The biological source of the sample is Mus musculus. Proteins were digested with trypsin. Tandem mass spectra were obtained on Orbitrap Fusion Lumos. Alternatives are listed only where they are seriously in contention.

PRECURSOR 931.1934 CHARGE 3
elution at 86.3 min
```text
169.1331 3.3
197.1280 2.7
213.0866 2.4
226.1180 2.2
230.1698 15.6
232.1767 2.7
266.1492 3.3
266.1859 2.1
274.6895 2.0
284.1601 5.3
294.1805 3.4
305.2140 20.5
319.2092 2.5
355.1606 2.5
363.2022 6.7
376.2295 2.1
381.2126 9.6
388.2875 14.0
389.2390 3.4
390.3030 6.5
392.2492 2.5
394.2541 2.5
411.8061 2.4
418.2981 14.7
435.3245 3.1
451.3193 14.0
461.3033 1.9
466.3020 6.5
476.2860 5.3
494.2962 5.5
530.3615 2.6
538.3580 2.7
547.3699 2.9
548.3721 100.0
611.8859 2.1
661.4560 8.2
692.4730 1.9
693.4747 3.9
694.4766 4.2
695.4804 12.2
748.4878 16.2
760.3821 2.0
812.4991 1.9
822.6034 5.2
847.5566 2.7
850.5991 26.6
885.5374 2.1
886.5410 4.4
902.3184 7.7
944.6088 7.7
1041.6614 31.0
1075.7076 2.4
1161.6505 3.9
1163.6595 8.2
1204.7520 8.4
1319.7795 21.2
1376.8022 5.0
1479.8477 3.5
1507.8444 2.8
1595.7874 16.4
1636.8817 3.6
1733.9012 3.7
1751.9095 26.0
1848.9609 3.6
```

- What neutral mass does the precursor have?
  2790.558 Da, i.e. (m/z − 1.00728) × 3.

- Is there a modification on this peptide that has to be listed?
  Yes, it has a TMTpro tag on the N-terminus, a TMTpro tag on K2 and a TMTpro tag on K17.

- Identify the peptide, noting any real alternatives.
  [TMTpro]-LK[TMTpro]PQENGMEDPPVSLPK[TMTpro] (fairly confident)

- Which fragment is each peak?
  PV-28 internal 169.1331; PV internal 197.1280; DP internal 213.0866; PQ internal 226.1180; PVS-18 internal 266.1492; y(2)(2+) 274.6895; PVS internal 284.1601; PPV internal 294.1805; intact tag 305.2140; PQE internal 355.1606; PPVS internal 381.2126; a(1) 390.3030; b(1) 418.2981; y(1) 451.3193; PPVSL internal 494.2962; y(2)-18 530.3615; b(4)(2+) 538.3580; y(2) 548.3721; y(3) 661.4560; y(4) 748.4878; a(2) 822.6034; y(5) 847.5566; b(2) 850.5991; y(6) 944.6088; y(7) 1041.6614; b(4) 1075.7076; b(5) 1204.7520; b(10)-17 1733.9012

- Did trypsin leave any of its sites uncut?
  Missed cleavages: none.

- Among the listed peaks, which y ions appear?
  y1, y2, y3, y4, y5, y6 and y7.

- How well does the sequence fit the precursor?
  Compared with the calculated m/z (931.1997), the error amounts to -6.7 ppm.

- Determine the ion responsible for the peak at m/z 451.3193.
  The peak at m/z 451.3193 is the ion y(1), which here means the last residue (K), charge 1+.